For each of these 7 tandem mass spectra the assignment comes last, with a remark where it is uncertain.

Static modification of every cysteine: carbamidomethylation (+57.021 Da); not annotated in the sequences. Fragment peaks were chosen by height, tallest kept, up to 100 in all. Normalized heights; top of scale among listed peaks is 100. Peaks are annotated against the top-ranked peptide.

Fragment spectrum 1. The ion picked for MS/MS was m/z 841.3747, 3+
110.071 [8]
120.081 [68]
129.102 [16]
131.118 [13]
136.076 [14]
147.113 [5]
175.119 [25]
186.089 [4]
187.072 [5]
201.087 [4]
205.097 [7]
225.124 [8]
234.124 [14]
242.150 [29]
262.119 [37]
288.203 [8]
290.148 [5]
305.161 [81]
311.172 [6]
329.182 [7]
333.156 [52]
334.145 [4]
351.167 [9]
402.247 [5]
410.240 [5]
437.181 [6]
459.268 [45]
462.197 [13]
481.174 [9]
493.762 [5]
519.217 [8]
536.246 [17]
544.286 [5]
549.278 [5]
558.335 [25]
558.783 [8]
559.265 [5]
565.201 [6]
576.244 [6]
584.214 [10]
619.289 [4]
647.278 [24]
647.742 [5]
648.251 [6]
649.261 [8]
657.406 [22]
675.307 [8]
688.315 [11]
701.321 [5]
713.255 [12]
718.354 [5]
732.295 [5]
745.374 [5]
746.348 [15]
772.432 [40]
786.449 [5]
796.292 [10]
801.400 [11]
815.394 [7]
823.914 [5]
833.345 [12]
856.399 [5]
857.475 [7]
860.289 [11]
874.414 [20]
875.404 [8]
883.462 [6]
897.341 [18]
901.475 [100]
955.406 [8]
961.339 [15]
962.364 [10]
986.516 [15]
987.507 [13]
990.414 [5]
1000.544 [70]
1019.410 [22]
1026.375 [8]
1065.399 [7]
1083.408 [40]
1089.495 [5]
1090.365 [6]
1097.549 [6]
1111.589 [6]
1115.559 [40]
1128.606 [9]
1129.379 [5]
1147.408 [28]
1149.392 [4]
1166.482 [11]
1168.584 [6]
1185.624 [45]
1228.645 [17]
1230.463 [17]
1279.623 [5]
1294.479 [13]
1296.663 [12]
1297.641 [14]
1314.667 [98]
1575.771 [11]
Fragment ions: 120.081 -> immonium F | 175.119 -> y1 | 225.124 -> b2-NH3 | 242.150 -> b2 | 290.148 -> y2 | 311.172 -> b3-H2O | 329.182 -> b3 | 410.240 -> b4-H2O | 481.174 -> y7++ | 493.762 -> b9++ | 549.278 -> b10-H2O++ | 565.201 -> y9-H2O++ | 584.214 -> y4 | 647.742 -> y10++ | 713.255 -> y5 | 796.292 -> y6-CH4SO | 857.475 -> b8 | 860.289 -> y6 | 897.341 -> y7-CH4SO | 961.339 -> y7 | 986.516 -> b9 | 1083.408 -> y9-CH4SO | 1097.549 -> b10-H2O | 1115.559 -> b10 | 1147.408 -> y9 | 1228.645 -> b11 | 1294.479 -> y10
Suggested sequence: IQSVKTEAEELFGETM(+15.99)EMM(+31.99)DR
Estimated confidence: 45%
Also possible: IQSVKTEAEELFGETM(+15.99)EM(+31.99)MDR 40%
Same sequence; the site is what is uncertain.

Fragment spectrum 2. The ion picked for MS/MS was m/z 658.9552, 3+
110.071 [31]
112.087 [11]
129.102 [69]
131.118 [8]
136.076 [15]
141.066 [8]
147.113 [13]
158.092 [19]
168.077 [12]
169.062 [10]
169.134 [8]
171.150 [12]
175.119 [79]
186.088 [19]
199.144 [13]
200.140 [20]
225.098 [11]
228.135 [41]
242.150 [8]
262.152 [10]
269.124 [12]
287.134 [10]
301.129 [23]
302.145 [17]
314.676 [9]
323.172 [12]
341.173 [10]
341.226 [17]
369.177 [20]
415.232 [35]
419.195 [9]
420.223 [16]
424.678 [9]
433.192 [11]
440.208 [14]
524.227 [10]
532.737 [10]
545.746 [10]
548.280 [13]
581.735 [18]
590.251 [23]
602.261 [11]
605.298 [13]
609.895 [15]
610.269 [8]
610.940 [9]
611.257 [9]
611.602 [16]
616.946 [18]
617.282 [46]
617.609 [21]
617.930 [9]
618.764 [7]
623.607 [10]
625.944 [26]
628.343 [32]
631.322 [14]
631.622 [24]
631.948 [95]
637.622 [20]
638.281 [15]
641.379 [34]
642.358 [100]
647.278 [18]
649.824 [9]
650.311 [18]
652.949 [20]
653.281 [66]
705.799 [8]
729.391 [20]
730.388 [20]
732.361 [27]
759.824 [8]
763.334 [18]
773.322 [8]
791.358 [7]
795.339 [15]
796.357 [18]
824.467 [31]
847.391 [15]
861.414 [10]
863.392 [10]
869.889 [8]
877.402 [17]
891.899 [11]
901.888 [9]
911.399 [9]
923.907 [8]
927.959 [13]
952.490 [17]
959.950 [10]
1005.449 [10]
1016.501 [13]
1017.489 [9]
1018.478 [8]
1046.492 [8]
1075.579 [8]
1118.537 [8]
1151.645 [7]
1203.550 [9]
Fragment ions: 112.087 -> immonium R-NH3 | 158.092 -> a2 | 168.077 -> b2-H2O | 169.062 -> b2-NH3 | 175.119 -> y1 | 186.088 -> b2 | 262.152 -> y2 | 269.124 -> b3-H2O | 287.134 -> b3 | 369.177 -> b4-NH3 | 420.223 -> y4 | 440.208 -> b5-NH3 | 548.280 -> y5 | 631.322 -> y6-CH4SO | 637.622 -> parent-CH4SO+++ | 652.949 -> parent-H2O+++ | 653.281 -> parent-NH3+++ | 732.361 -> y7-CH4SO | 759.824 -> y13++ | 763.334 -> y14-CH4SO++ | 795.339 -> y14++ | 796.357 -> y7 | 847.391 -> y8-CH4SO | 891.899 -> y17-CH4SO++ | 911.399 -> y8 | 923.907 -> y17++ | 1046.492 -> y10-CH4SO
Suggested sequence: QGTVALQEAQDTM(+15.99)QGTSR with a calcium ion in place of two protons (+37.947 Da); the site is not settled
Estimated confidence: 90%

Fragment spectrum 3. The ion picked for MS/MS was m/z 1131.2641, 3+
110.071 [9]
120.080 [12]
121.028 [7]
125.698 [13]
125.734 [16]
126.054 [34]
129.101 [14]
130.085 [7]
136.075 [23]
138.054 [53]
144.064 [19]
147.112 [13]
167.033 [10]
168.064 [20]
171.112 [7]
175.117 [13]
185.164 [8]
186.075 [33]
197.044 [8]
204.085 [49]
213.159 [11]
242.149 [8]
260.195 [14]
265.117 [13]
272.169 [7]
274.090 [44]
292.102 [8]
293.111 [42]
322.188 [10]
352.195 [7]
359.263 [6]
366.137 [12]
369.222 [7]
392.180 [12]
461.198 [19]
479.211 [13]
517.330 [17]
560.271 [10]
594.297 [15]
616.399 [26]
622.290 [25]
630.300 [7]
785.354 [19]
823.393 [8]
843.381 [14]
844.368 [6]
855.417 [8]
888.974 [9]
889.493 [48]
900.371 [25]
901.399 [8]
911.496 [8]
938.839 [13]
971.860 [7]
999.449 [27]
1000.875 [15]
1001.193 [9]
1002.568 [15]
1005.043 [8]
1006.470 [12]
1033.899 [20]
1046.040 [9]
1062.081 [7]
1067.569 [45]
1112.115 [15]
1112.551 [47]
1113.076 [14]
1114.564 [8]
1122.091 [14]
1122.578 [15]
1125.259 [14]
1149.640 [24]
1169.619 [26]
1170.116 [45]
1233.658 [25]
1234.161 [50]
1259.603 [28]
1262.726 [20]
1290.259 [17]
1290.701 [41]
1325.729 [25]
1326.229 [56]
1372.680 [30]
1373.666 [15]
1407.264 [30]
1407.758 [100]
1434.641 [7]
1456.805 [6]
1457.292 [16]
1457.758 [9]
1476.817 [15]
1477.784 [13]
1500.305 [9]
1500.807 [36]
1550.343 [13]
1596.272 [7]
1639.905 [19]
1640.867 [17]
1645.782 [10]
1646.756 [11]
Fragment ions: 136.075 -> immonium Y | 175.117 -> y1 | 265.117 -> a2 | 272.169 -> y2 | 293.111 -> b2 | 352.195 -> y3-NH3 | 369.222 -> y3 | 392.180 -> b3 | 461.198 -> b4-H2O | 479.211 -> b4 | 560.271 -> b5-H2O | 911.496 -> y17++ | 1000.875 -> y28+++ | 1033.899 -> y29+++ | 1062.081 -> y20++ | 1114.564 -> y10 | 1125.259 -> parent-H2O+++ | 1170.116 -> y22++ | 1234.161 -> y23++ | 1290.701 -> y24++ | 1326.229 -> y25++ | 1407.758 -> y26++ | 1457.292 -> y27++ | 1500.807 -> y28++ | 1550.343 -> y29++
Suggested sequence: YEVSVYALKDTLTSRPAQGVVTTLEN(+0.98)VSPPR
Estimated confidence: 25%
Also possible: YEVSVYALKDTLTSRPAQ(+0.98)GVVTTLENVSPPR 5%
Same sequence; the site is what is uncertain.

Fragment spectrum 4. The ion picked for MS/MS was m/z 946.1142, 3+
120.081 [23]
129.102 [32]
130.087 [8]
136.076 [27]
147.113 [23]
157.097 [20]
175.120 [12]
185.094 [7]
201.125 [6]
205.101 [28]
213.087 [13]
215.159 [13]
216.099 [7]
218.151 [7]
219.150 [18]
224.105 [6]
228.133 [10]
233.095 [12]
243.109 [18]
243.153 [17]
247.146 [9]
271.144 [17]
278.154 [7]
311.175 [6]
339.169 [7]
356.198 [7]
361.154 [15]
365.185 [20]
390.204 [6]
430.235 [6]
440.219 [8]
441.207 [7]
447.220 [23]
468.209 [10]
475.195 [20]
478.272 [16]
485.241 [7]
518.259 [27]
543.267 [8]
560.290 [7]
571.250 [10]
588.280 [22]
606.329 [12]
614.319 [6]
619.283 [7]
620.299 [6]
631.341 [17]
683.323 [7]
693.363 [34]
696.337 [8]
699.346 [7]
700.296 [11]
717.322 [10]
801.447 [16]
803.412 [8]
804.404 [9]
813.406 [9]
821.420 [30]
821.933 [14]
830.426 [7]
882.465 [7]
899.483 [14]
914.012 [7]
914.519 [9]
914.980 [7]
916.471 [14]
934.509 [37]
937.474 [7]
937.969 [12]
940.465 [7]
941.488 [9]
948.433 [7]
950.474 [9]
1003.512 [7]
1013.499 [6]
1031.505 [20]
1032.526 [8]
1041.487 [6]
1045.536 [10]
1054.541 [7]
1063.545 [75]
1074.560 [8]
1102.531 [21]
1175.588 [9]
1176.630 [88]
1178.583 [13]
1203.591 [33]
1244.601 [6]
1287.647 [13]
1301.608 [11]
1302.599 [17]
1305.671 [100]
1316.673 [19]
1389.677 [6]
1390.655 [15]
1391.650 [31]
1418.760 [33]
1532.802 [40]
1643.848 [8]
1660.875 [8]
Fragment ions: 120.081 -> immonium F | 129.102 -> y1-H2O | 130.087 -> y1-NH3 | 136.076 -> immonium Y | 147.113 -> y1 | 216.099 -> int SGA | 219.150 -> a2 | 243.109 -> int AGN | 247.146 -> b2 | 390.204 -> y3 | 447.220 -> y4 | 518.259 -> y5 | 543.267 -> y11-NH3++ | 614.319 -> y6-NH3 | 631.341 -> y6 | 801.447 -> y8 | 916.471 -> y9 | 1013.499 -> y10-H2O | 1031.505 -> y10 | 1102.531 -> y11 | 1203.591 -> y12 | 1316.673 -> y13
Suggested sequence: FVSSSSSGAYGGGYGGVLTAS(+27.99)DGLLAGNEK
Estimated confidence: 40%

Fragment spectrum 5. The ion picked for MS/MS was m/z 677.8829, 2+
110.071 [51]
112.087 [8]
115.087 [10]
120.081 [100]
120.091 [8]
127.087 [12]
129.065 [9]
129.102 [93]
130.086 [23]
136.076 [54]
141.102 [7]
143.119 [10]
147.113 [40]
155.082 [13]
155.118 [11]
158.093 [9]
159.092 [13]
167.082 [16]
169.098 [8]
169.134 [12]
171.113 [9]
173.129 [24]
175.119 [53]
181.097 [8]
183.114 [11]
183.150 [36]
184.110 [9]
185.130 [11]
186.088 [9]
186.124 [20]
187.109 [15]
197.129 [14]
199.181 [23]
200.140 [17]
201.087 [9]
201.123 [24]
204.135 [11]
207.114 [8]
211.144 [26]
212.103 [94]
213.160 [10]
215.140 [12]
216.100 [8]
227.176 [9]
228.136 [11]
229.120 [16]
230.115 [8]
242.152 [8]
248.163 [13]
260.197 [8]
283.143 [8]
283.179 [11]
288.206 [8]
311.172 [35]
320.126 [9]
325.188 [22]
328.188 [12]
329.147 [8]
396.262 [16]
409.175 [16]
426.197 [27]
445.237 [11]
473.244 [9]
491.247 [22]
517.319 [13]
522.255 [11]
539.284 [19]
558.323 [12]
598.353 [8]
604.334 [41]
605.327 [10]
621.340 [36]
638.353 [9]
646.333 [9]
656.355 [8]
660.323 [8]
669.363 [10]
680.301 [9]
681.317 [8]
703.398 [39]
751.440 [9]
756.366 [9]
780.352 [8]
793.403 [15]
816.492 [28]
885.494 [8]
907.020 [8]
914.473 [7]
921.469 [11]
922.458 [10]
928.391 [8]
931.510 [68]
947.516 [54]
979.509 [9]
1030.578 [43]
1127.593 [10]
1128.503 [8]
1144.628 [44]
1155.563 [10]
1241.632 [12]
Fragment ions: 129.102 -> y1-H2O | 130.086 -> y1-NH3 | 147.113 -> y1 | 183.150 -> a2 | 211.144 -> b2 | 248.163 -> y2 | 311.172 -> int PNV | 325.188 -> b3 | 328.188 -> int VDL | 329.147 -> int NVD | 426.197 -> int PNVD | 473.244 -> y4-H2O | 491.247 -> y4 | 522.255 -> b5-NH3 | 539.284 -> b5 | 604.334 -> y5 | 621.340 -> y11++ | 638.353 -> int PNVDLV | 669.363 -> parent-NH3++ | 703.398 -> y6 | 751.440 -> b7 | 816.492 -> y7 | 914.473 -> y8-NH3 | 931.510 -> y8 | 1030.578 -> y9 | 1127.593 -> y10-NH3 | 1144.628 -> y10
Suggested sequence: LPNVDLVLS(+27.99)QTK
Estimated confidence: 85%

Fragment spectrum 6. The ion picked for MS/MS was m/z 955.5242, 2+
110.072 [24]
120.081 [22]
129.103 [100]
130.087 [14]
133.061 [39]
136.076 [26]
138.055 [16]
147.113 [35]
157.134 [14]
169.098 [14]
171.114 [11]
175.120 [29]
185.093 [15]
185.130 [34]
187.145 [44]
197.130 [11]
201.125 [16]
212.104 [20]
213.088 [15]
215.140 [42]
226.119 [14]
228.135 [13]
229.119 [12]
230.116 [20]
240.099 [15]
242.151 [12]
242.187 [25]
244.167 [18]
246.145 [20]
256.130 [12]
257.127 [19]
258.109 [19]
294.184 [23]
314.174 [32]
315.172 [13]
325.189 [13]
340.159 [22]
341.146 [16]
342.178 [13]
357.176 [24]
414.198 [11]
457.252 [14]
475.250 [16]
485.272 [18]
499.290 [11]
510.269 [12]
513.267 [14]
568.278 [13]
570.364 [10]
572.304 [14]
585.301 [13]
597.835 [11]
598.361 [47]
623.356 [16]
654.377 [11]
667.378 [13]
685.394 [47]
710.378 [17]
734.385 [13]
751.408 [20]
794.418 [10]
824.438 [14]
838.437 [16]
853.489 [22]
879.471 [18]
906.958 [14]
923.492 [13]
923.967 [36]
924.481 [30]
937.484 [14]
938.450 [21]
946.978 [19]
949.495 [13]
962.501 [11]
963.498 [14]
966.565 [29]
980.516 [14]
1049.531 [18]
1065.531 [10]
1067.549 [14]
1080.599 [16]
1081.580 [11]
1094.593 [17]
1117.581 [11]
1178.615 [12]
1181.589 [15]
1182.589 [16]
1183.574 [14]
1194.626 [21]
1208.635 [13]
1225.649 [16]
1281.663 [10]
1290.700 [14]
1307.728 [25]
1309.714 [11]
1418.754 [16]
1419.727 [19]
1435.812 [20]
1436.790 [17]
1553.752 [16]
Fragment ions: 133.061 -> y1 | 228.135 -> y2-H2O | 229.119 -> y2-NH3 | 242.187 -> b2 | 246.145 -> y2 | 256.130 -> int SPA | 342.178 -> int LNN | 357.176 -> int QEV | 475.250 -> y4 | 485.272 -> int KQEV | 499.290 -> b4 | 510.269 -> int PALNN | 570.364 -> a5 | 585.301 -> y5-H2O | 597.835 -> b11++ | 598.361 -> b5 | 623.356 -> int PALNNL | 654.377 -> b12++ | 667.378 -> b6-H2O | 685.394 -> b6 | 824.438 -> b15-NH3++ | 853.489 -> b8 | 966.565 -> b9 | 1080.599 -> b10 | 1194.626 -> b11 | 1208.635 -> y11-NH3 | 1225.649 -> y11 | 1290.700 -> b12-NH3 | 1307.728 -> b12 | 1418.754 -> b13-NH3 | 1435.812 -> b13
Suggested sequence: LKQEVSPALNNLQQTLN
Estimated confidence: 99%

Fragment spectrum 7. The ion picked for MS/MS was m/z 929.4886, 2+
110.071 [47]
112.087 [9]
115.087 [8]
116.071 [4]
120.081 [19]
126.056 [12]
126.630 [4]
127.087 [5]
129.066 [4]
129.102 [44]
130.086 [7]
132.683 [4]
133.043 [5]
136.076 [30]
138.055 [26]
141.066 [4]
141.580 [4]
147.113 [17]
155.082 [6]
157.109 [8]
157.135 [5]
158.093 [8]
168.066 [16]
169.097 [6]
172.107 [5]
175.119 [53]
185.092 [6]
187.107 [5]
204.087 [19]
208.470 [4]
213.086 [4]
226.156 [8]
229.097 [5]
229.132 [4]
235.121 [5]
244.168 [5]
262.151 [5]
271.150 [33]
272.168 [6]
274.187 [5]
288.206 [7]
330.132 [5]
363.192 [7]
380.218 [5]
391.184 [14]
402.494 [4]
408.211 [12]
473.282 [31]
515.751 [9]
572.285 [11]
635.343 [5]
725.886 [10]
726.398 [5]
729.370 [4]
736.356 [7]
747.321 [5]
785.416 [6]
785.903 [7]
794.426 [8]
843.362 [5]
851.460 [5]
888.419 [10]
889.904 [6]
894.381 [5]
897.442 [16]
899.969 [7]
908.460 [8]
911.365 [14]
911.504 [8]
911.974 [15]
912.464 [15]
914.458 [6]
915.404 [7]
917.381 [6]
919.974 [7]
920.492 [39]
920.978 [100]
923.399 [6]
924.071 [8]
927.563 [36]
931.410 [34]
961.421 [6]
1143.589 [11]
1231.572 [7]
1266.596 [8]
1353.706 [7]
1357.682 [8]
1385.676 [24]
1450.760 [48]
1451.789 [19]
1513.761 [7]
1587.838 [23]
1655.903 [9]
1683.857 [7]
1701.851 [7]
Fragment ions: 110.071 -> immonium H | 112.087 -> immonium R-NH3 | 129.066 -> int GA | 157.109 -> y1-H2O | 158.093 -> y1-NH3 | 175.119 -> y1 | 185.092 -> int PS | 235.121 -> int HP | 271.150 -> b3 | 288.206 -> y2 | 380.218 -> a4 | 391.184 -> b4-NH3 | 408.211 -> b4 | 473.282 -> y5 | 515.751 -> b10++ | 572.285 -> b11++ | 725.886 -> y14++ | 785.416 -> y15-H2O++ | 785.903 -> b16++ | 794.426 -> y15++ | 920.492 -> parent-H2O++ | 920.978 -> parent-NH3++ | 927.563 -> y9 | 931.410 -> b9 | 1353.706 -> y13 | 1385.676 -> b13 | 1450.760 -> y14 | 1513.761 -> b15 | 1587.838 -> y15 | 1683.857 -> b17
Suggested sequence: GGRHPSAH(+15.99)DVILEGAGLR
Estimated confidence: 65%

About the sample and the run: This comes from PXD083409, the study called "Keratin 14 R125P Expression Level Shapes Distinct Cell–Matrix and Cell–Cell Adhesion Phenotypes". Sample from Homo sapiens. Cells grown 72 h, crosslinked with DTBP, lysed in RIPA, cell bodies washed off, adhesion complexes scraped, acetone-precipitated, in-gel trypsin digested; nanoLC-MS/MS (UltiMate 3000, Q Exactive HF, 60 min gradient), Mascot/Scaffold spectral counting. Digest: trypsin. Recorded on Q Exactive HF.